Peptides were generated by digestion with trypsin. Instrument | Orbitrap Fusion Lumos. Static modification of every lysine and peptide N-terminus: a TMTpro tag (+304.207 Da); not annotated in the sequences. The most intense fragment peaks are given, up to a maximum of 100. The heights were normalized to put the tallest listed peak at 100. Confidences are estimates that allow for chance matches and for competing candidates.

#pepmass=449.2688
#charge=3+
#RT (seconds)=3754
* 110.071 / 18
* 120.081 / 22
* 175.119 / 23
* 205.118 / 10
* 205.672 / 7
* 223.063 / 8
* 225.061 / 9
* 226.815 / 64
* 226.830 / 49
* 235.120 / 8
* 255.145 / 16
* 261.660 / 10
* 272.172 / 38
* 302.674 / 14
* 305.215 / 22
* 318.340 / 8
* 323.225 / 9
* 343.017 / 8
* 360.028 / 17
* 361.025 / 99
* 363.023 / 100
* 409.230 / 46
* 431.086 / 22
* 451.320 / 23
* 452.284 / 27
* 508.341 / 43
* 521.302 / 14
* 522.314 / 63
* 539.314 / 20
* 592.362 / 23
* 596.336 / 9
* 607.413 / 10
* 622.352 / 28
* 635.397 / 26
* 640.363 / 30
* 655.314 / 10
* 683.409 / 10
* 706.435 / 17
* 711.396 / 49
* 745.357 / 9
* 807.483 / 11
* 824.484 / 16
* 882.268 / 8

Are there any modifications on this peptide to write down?
Modifications to report: none.

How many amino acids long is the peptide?
The peptide has 9 residues.

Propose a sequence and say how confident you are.
1) FSTALLHPR (99%)

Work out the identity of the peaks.
522.314 y4, 711.396 b4, 409.230 y3, 272.172 y2, 640.363 b3, 622.352 b3-H2O, 452.284 b1, 635.397 y5, 175.119 y1, 120.081 immonium F, 305.215 cleaved tag, 539.314 b2, 110.071 immonium H, 706.435 y6, 255.145 y2-NH3, 824.484 b5, 521.302 b2-H2O, 807.483 y7, 205.118 y3++, 683.409 a4, 261.660 y4++, 235.120 int HP